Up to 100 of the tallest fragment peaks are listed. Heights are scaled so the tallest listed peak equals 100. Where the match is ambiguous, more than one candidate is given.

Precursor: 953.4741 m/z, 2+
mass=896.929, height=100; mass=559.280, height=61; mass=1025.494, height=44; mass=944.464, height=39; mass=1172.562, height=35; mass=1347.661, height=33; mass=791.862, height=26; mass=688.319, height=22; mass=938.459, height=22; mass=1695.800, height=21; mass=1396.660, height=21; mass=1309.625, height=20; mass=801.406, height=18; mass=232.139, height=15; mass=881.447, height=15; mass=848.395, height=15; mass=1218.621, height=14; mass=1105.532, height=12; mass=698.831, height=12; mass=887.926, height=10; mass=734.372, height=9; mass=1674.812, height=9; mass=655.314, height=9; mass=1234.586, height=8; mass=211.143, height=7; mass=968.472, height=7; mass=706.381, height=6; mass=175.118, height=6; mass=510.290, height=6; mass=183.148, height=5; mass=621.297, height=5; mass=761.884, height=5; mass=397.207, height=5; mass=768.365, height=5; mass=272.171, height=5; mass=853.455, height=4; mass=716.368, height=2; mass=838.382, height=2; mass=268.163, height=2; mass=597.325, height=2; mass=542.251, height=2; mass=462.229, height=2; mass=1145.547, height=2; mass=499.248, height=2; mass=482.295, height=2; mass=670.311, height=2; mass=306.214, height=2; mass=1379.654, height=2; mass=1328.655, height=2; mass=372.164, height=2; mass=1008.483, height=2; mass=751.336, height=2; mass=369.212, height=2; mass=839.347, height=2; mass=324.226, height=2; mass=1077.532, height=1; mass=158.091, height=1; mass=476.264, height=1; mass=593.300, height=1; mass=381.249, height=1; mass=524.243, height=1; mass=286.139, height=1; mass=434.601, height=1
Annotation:
175.12 y1
232.14 y2
462.23 y4
559.28 y5
688.32 y6
801.41 y7
938.46 y8
1025.49 y9
1172.56 y10
1309.63 y11
655.31 y11^2
1396.66 y12
698.83 y12^2
791.86 y14^2
1695.80 y15
848.40 y15^2
896.93 y16^2
211.14 b2
324.23 b3
381.25 b4
510.29 b5
597.33 b6
734.37 b7
881.45 b8
968.47 b9
1105.53 b10
1218.62 b11
1347.66 b12
1674.81 b15
158.09 y1-17
542.25 y5-17
670.31 y6-18
887.93 y16-18^2
306.21 b3-18
716.37 b7-18
183.15 a2
482.30 a5
706.38 a7
853.46 a8
944.46 precursor-18^2
268.16 PLG internal
372.16 SHF internal
397.21 PLGE internal
621.30 PLGESH internal
Assignment: IPLGESHFSHLEPTEGR
Match confidence: very high
Modified residues: none
Mass error: -2.3 ppm
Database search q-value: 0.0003
Neutral mass: 1904.934 Da
Order not shown by the fragments: T14-E15

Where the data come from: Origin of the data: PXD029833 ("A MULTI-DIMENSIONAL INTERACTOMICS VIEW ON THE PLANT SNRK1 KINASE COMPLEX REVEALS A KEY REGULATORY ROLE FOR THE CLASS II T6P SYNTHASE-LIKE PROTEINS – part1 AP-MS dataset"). Taxon: Arabidopsis thaliana. Proteolysis was carried out with trypsin.